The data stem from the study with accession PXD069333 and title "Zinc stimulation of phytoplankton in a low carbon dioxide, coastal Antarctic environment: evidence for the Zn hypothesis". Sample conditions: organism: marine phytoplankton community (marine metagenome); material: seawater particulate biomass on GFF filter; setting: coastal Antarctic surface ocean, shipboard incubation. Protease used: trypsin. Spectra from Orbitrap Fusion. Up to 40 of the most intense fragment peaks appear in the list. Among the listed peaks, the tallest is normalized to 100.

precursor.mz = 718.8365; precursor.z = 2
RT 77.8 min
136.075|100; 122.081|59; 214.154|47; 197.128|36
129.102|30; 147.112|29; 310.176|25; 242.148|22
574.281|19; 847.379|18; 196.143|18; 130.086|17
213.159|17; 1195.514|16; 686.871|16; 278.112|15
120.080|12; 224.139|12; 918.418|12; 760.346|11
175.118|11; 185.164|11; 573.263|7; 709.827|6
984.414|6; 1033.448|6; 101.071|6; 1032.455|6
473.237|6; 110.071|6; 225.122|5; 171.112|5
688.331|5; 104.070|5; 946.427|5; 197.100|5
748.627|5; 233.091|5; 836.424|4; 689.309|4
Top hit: QLYNASADTYYK (prob. 99%)
Modified residues: none | Chemical formula: C65H93N15O22 | Theoretical neutral mass: 1435.6620 Da | Bonds covered: 10 of 11 | Order taken from the database: Q1-L2
Annotated peaks: y1 147.112, y2 310.176, y3 473.237, y4 574.281, y5 689.309, y6 760.346, y7 847.379, y8 918.418, y9 1032.455, y10 1195.514, b2 242.148, y1-18 129.102, y1-17 130.086, b2-18 224.139, b2-17 225.122, b5-17 573.263, b9-18 946.427, a1 101.071, a2 214.154, precursor-18^2+ 709.827, int(YN) 278.112, immonium Y 136.075